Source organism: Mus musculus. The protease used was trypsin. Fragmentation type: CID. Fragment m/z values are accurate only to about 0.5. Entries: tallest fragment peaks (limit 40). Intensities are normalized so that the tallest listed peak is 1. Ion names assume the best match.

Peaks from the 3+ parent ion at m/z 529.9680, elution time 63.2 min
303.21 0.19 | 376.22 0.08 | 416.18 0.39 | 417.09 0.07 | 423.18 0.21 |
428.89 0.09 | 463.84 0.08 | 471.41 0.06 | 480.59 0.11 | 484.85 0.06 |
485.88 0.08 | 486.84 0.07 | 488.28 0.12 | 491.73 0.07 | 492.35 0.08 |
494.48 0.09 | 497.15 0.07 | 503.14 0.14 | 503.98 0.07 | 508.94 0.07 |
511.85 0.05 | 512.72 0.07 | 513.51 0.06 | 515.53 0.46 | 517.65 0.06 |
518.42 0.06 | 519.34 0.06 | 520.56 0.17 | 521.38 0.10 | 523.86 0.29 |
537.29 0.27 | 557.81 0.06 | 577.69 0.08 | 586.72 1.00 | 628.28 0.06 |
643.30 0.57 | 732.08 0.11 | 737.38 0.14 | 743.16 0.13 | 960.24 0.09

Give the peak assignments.
303.21 is y2; 416.18 is y3; 423.18 is b6++; 428.89 is y7++; 480.59 is b7++; 488.28 is a3; 497.15 is y4-H2O; 515.53 is y4; 523.86 is parent-H2O+++; 537.29 is b8++ or y9++; 577.69 is b9-H2O++; 586.72 is b9++; 628.28 is y5; 643.30 is b10++; 732.08 is b5; 743.16 is y6; 960.24 is b7

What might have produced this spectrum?
1. [TMT6plex]-QSASELDLVLQR 99%

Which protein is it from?
Vesicle transport protein USE1 (Use1, Q9CQ56), residues 164 to 175.